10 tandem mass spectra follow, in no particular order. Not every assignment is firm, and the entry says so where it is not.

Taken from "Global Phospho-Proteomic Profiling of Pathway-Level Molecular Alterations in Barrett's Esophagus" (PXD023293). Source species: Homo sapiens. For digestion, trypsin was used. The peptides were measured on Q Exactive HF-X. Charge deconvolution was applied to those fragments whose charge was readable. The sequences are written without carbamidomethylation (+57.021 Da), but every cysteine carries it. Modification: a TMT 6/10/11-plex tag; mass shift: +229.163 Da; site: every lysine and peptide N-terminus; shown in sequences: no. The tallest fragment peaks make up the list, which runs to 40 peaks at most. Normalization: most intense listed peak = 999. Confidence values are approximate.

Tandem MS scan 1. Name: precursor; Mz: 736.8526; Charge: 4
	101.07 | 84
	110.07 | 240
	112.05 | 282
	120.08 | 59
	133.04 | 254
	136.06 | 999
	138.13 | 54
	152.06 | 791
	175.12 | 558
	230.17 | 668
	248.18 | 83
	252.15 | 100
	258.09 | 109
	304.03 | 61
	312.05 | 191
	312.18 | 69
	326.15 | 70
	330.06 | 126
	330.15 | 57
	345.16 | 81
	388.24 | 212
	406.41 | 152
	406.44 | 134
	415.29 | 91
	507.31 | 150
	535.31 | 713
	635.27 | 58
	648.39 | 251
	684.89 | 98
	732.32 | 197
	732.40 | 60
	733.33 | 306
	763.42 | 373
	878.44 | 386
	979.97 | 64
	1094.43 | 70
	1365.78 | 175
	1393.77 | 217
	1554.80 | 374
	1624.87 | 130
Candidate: GTFLDDTGKCVQASNCPCYHR
Confidence: almost certain
Precursor error: -0.6 ppm
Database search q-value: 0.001
Source protein: Mucin-5AC (MUC5AC, P98088)
Species: Homo sapiens
Matched peaks: y1 = 175.12 | y2 = 312.18 | y4 = 635.27 | y5 = 732.32 | b2 = 388.24 | b3 = 535.31 | b4 = 648.39 | b5 = 763.42 | b6 = 878.44 | b9 = 1393.77 | a3 = 507.31 | a9 = 1365.78 | imm Q = 101.07 | imm H = 110.07 | imm F = 120.08 | imm C(cam) = 133.04 | tag ion = 230.17

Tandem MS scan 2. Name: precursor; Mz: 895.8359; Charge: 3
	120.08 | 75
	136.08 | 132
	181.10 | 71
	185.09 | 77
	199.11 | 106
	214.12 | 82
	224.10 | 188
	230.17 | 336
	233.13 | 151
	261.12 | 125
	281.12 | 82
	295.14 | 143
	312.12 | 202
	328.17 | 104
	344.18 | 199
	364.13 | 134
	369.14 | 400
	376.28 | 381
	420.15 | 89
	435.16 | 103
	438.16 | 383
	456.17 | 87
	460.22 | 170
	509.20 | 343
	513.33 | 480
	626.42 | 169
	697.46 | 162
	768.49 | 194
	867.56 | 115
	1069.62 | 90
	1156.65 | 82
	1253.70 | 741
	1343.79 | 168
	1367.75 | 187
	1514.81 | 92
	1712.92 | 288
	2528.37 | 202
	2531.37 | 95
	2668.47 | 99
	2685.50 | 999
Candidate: QNASLQAAITDAEQRGELALK
Confidence: about even
Matched peaks: y1 = 376.28 | y10 = 1343.79 | precursor = 2685.50 | tag ion = 230.17

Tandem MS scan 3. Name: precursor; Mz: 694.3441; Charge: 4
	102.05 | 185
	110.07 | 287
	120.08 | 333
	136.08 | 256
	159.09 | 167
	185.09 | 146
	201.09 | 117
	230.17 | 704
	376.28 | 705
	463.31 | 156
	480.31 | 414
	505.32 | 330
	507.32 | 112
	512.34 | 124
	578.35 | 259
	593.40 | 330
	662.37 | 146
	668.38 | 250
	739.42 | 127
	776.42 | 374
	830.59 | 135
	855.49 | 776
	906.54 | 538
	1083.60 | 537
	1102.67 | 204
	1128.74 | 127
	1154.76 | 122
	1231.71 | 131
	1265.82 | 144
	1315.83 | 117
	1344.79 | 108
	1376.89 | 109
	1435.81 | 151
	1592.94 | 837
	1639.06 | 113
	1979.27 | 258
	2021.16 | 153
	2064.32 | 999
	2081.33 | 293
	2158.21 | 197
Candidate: MTLSNPSELDELMSEEAYEK
Confidence: highly likely
Precursor error: +1.1 ppm
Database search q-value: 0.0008
Source protein: Glycine cleavage system H protein, mitochondrial (GCSH, P23434)
Species: Homo sapiens
Matched peaks: y1 = 376.28 | y2 = 505.32 | y3 = 668.38 | y4 = 739.42 | b4 = 662.37 | b5 = 776.42 | imm E = 102.05 | imm Y = 136.08 | tag ion = 230.17

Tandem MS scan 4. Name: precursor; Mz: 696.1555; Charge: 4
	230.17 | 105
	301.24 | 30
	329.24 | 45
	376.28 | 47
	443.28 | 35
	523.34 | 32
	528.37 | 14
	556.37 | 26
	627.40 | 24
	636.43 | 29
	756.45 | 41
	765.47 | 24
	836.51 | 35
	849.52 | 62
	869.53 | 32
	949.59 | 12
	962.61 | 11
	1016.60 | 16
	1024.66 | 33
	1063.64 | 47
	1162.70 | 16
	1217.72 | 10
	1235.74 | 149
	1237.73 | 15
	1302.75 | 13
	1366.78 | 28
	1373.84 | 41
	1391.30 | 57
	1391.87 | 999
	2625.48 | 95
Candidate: FKDIFQEIYDKQYK
Confidence: highly likely
Precursor error: +0.2 ppm
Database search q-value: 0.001
Source protein: Isocitrate dehydrogenase [NADP] cytoplasmic (IDH1, O75874)
Species: Homo sapiens
Matched peaks: y1 = 376.28 | y4 = 1024.66 | y6 = 1302.75 | b3 = 849.52 | b4 = 962.61 | b6 = 1237.73 | b7 = 1366.78 | precursor²⁺ = 1391.30 | tag ion = 230.17

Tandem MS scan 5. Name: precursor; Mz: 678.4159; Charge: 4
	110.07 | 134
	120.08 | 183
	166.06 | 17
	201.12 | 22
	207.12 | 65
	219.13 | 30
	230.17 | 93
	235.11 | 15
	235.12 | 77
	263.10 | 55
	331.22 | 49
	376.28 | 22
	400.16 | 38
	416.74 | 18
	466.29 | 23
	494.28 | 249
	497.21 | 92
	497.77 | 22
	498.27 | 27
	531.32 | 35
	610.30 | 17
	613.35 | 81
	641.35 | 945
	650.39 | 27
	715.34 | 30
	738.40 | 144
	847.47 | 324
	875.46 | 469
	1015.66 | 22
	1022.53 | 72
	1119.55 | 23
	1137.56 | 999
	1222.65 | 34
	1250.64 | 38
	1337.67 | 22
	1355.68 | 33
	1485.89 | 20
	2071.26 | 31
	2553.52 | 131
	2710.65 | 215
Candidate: SLKVELIEDKIDYTK
Confidence: highly likely
Precursor error: +0.2 ppm
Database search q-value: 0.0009
Source protein: Sterile alpha motif domain-containing protein 9 (SAMD9, Q5K651)
Species: Homo sapiens
Matched peaks: y1 = 376.28 | b5 = 1015.66 | b9 = 1485.89 | b12 = 2071.26 | precursor = 2710.65 | tag ion = 230.17

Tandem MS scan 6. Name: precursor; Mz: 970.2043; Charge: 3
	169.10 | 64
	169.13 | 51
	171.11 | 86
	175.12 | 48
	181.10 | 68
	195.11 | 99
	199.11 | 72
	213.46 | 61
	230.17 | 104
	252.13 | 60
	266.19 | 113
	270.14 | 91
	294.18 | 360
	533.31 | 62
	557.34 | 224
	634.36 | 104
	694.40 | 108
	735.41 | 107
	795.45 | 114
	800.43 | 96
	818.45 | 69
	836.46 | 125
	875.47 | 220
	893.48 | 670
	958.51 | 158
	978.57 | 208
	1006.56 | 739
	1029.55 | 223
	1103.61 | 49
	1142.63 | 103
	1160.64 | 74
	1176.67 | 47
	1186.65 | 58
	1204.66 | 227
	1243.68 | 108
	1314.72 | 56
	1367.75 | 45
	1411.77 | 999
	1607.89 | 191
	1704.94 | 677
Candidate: TTTTTTGLPTPPVPATLAYTHPALTR
Confidence: almost certain
Precursor error: +0.1 ppm
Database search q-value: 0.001
Source protein: Neurobeachin-like protein 2 (NBEAL2, Q6ZNJ1)
Species: Homo sapiens
Matched peaks: y1 = 175.12 | y5 = 557.34 | y6 = 694.40 | y7 = 795.45 | y8 = 958.51 | y9 = 1029.55 | y10 = 1142.63 | y11 = 1243.68 | y12 = 1314.72 | y13 = 1411.77 | y15 = 1607.89 | y16 = 1704.94 | b3 = 533.31 | b4 = 634.36 | b5 = 735.41 | b6 = 836.46 | b7 = 893.48 | b8 = 1006.56 | b9 = 1103.61 | b10 = 1204.66 | b25²⁺ = 1367.75 | b6-H2O = 818.45 | b7-H2O = 875.47 | b10-H2O = 1186.65 | a8 = 978.57 | a10 = 1176.67 | internal-PA = 169.10 | internal-GL = 171.11 | internal-PT-H2O = 181.10 | internal-PP = 195.11 | internal-PT = 199.11 | internal-PAT-H2O = 252.13 | internal-PAT = 270.14 | internal-PPV = 294.18 | tag ion = 230.17

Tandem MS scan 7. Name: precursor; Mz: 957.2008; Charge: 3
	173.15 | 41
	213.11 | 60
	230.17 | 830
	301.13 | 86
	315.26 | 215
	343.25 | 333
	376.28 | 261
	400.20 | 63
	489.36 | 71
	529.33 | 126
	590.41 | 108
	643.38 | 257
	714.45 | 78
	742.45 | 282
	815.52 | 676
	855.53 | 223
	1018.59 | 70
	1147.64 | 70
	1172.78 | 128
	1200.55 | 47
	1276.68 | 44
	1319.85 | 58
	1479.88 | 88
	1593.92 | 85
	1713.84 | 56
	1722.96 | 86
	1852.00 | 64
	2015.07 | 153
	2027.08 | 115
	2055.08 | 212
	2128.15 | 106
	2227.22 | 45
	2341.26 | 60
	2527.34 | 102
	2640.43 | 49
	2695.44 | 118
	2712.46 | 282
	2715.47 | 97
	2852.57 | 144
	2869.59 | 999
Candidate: IWNVIYEENCFKPQTIK
Confidence: almost certain
Precursor error: -0.4 ppm
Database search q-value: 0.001
Source protein: ERO1-like protein alpha (ERO1A, Q96HE7)
Species: Homo sapiens
Matched peaks: y1 = 376.28 | y2 = 489.36 | y3 = 590.41 | y5 = 815.52 | y6 = 1172.78 | y7 = 1319.85 | y8 = 1479.88 | y9 = 1593.92 | y10 = 1722.96 | y11 = 1852.00 | y12 = 2015.07 | y13 = 2128.15 | y14 = 2227.22 | y15 = 2341.26 | y16 = 2527.34 | b1 = 343.25 | b2 = 529.33 | b3 = 643.38 | b4 = 742.45 | b5 = 855.53 | b6 = 1018.59 | b7 = 1147.64 | b8 = 1276.68 | b12 = 2055.08 | a1 = 315.26 | a4 = 714.45 | a12 = 2027.08 | precursor = 2869.59 | internal-WN = 301.13 | internal-WNV = 400.20 | tag ion = 230.17

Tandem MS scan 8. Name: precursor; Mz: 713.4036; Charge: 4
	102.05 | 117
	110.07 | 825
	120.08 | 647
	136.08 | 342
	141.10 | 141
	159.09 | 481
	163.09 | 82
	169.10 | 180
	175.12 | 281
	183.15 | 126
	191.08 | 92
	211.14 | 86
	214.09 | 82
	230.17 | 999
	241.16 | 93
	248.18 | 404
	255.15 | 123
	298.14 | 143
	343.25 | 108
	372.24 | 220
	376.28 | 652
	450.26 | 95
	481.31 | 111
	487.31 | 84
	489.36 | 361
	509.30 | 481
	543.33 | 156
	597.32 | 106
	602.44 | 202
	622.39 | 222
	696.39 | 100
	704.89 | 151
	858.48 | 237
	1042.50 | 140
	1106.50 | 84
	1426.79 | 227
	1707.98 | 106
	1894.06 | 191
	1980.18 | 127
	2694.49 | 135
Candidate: LAEISDVWEEMKTTLKNR
Confidence: highly likely
Precursor error: -2.7 ppm
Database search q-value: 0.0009
Source protein: Spectrin beta chain, non-erythrocytic 1 (SPTBN1, Q01082)
Species: Homo sapiens
Matched peaks: y1 = 175.12 | y6²⁺ = 481.31 | y10 = 1707.98 | y11 = 1894.06 | b1 = 343.25 | b3 = 543.33 | b6 = 858.48 | imm E = 102.05 | imm W = 159.09 | tag ion = 230.17

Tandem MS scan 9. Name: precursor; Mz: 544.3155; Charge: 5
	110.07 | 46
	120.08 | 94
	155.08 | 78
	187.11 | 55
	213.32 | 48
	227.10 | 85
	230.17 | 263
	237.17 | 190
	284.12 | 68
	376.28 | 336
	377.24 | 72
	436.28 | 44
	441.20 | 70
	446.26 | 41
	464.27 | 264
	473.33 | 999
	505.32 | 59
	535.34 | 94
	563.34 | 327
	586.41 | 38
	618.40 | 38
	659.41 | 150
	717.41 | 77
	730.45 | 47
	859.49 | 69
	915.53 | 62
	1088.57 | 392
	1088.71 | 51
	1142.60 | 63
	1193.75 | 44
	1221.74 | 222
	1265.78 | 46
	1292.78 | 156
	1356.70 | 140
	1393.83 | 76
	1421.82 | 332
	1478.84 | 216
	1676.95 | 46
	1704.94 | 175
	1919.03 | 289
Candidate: FSVPGFKAEGPEVDVNLPK
Confidence: almost certain
Precursor error: +0.1 ppm
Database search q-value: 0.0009
Source protein: Neuroblast differentiation-associated protein AHNAK (AHNAK, Q09666)
Species: Homo sapiens
Matched peaks: y1 = 376.28 | y2 = 473.33 | y2²⁺ = 237.17 | y3 = 586.41 | b1 = 377.24 | b2 = 464.27 | b3 = 563.34 | b5 = 717.41 | b7 = 1221.74 | b8 = 1292.78 | b9 = 1421.82 | b10 = 1478.84 | b12 = 1704.94 | b14 = 1919.03 | b2-H2O = 446.26 | a2 = 436.28 | a3 = 535.34 | a7 = 1193.75 | a9 = 1393.83 | a12 = 1676.95 | internal-PG = 155.08 | internal-SV = 187.11 | internal-PE = 227.10 | internal-EGP = 284.12 | internal-PEVD = 441.20 | internal-PGFK = 659.41 | internal-PGFKA = 730.45 | internal-PGFKAE = 859.49 | imm F = 120.08 | tag ion = 230.17

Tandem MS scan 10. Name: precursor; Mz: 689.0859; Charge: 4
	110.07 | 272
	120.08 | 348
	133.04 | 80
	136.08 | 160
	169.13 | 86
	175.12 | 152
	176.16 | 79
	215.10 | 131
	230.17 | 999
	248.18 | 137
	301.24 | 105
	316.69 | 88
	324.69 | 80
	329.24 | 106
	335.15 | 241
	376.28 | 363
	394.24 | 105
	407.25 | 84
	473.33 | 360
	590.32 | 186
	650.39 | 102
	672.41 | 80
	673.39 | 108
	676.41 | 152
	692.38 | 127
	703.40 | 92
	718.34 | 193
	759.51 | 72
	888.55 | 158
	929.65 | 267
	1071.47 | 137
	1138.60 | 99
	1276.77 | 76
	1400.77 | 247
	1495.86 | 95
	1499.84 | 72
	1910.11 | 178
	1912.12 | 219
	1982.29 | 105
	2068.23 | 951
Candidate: LSCIGGQAPAPVCAAPMVFFDCR
Confidence: about even
Matched peaks: y1 = 175.12 | y2 = 335.15 | y8 = 1071.47 | b3 = 590.32 | b4 = 703.40 | imm F = 120.08 | imm C(cam) = 133.04 | tag ion = 230.17